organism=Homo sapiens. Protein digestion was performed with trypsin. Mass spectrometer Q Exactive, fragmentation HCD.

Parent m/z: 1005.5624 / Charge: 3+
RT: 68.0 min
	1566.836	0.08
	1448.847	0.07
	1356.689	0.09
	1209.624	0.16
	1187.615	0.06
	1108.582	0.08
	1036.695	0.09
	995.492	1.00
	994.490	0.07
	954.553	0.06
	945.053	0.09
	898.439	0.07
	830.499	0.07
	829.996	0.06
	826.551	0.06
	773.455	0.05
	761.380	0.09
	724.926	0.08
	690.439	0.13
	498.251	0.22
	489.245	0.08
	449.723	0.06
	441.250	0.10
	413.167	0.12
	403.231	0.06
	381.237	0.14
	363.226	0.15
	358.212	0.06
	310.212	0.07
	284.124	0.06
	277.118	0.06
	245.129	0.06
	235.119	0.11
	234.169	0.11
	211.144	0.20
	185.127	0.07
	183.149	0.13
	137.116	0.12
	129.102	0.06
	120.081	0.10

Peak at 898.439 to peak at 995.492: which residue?
With a residue mass of 97.053, proline (P) matches the gap of 97.053.

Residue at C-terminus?
That is arginine (R).

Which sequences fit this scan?
1) K(+8.01)PFPLVK(+8.01)PLPGEEPLFTIPHTQEAFR(+10.01) (99%)

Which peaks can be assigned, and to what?
y8 = 995.492 | y8^2+ = 498.251 | PL internal = 211.144 | y10 = 1209.624 | b3-H2O = 363.226 | b3 = 381.237 | PL-CO internal = 183.149 | b6 = 690.439 | PGEE internal = 413.167 | b2 = 234.169 | PH internal = 235.119 | immonium F = 120.081 | b17-H2O^2+ = 945.053 | y11 = 1356.689 | b9 = 1036.695 | y6 = 761.380 | y8-H2O^2+ = 489.245 | y13 = 1566.836 | y9 = 1108.582 | b13^2+ = 724.926 | b15^2+ M+1 = 830.499 | y1 = 185.127 | PLV internal = 310.212 | b13 = 1448.847 | y7 = 898.439 | b15^2+ = 829.996 | b7 = 826.551 | FPL internal = 358.212 | y7^2+ = 449.723 | PGE internal = 284.124 | y3 = 403.231 | PF internal = 245.129 | b14^2+ = 773.455

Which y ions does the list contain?
y1, y3, y6, y7, y8, y9, y10, y11 and y13.

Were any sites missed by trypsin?
No, none.

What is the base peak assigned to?
It is y8 at m/z 995.492: the last 8 residues (PHTQEAFR), charge 1+.

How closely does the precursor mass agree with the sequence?
Calc. m/z 1005.5619, error +0.5 ppm.